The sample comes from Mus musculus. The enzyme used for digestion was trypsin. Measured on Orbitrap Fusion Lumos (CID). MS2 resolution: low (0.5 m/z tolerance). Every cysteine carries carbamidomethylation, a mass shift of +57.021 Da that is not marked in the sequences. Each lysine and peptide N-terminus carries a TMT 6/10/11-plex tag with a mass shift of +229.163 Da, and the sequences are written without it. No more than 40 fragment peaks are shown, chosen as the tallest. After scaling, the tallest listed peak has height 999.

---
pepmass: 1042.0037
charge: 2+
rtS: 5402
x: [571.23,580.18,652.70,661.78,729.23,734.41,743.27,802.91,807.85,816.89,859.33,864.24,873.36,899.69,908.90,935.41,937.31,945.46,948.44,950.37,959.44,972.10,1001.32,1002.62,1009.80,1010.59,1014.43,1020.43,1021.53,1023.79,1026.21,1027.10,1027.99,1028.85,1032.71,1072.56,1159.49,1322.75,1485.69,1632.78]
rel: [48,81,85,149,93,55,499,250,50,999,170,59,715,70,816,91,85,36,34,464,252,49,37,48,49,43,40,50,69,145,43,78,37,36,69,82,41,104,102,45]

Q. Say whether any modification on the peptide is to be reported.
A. No reportable modification.

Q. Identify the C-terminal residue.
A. The residue is phenylalanine (F).

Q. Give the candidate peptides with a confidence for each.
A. LQEGYDHSYYFIATF (almost certain)

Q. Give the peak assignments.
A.
580.18,b_8^2 or y_5-H2O
661.78,b_9^2
743.27,b_10^2 or y_6-H2O
816.89,b_11^2
873.36,b_12^2
908.90,b_13^2
935.41,b_6
959.44,b_14^2
1072.56,b_7
1159.49,b_8
1322.75,b_9
1485.69,b_10
1632.78,b_11

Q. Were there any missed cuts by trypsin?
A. No missed sites.

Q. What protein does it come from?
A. S-formylglutathione hydrolase (Esd, Q9R0P3), residues 254 to 268.